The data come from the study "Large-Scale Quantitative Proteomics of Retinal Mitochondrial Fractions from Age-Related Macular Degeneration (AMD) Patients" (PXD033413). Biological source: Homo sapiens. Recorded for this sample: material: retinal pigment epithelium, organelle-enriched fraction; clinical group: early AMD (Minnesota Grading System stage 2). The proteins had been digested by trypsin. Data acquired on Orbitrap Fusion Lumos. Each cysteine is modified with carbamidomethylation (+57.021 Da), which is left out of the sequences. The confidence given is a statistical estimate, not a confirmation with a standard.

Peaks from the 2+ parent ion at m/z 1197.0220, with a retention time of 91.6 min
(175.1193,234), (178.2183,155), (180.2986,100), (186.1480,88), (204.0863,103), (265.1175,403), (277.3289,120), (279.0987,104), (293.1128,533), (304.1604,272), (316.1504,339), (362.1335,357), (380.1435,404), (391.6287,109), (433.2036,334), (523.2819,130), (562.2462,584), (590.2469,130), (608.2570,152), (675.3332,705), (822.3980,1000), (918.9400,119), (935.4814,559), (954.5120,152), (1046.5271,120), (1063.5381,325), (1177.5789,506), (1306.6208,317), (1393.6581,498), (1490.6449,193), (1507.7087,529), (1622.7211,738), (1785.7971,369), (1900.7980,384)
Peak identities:
y1 +R: 175.1193
y2 +E: 304.1604
y3 +E: 433.2036
y4 +E: 562.2462
y5 +L: 675.3332
y6 +F: 822.3980
y7 +L: 935.4814
y8 +Q: 1063.5381
y9 +N: 1177.5789
y10 +E: 1306.6208
y11 +S: 1393.6581
y12 +N: 1507.7087
y13 +D: 1622.7211
y14 +Y: 1785.7971
y15 +D: 1900.7980
b2 +YE: 293.1128
b3 +S: 380.1435
b5 +LD: 608.2570
y8-NH3: 1046.5271
b3-H2O: 362.1335
b5-H2O: 590.2469
a2: 265.1175
int. DY: 279.0987
int. SLD: 316.1504
Putative peptide: YESLDYDNSENQLFLEEER - high
Mods: none
Elemental formula: C103H149N25O41
Calculated monoisotopic mass: 2392.0343 Da
Mass error: -2.0 ppm
Cleavages seen: 17 of 18
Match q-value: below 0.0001
Source protein: H(+)/Cl(-) exchange transporter 7 (CLCN7, P51798)
Location: 94-112
Taxon: Homo sapiens
Order taken from the database: Y1-E2